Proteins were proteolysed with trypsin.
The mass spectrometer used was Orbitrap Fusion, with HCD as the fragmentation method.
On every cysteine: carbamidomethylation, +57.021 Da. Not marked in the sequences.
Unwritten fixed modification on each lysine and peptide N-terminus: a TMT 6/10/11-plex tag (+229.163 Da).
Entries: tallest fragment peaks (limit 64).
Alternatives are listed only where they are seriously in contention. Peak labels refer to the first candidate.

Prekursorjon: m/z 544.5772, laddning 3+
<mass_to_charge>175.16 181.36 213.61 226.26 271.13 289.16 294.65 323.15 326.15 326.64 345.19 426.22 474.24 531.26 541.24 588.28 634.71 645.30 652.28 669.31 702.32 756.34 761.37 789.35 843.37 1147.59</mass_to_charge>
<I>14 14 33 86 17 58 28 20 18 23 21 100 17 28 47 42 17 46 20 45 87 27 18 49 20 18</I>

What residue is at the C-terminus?
That is arginine (R).

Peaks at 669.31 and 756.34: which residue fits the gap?
The gap comes to 87.03. The residue that fits is serine (S), residue mass 87.03.

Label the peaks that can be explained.
289.16 y3+; 426.22 y4+; 213.61 y4++; 541.24 y5+; 271.13 y5++; 669.31 y6+; 756.34 y7+; 843.37 y8+; 345.19 b1+; 474.24 b2+; 531.26 b3+; 588.28 b4+; 645.30 b5+; 702.32 b6+; 789.35 b7+; 652.28 y6-NH3+; 326.15 y6-H2O++; 326.64 y6-NH3++

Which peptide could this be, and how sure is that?
DEGGGGSSSQDHGGR
Estimated probability: 0.99
Competing matches: n/a

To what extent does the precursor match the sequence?
The m/z should be 544.5784 in theory, so the error is -2.2 ppm.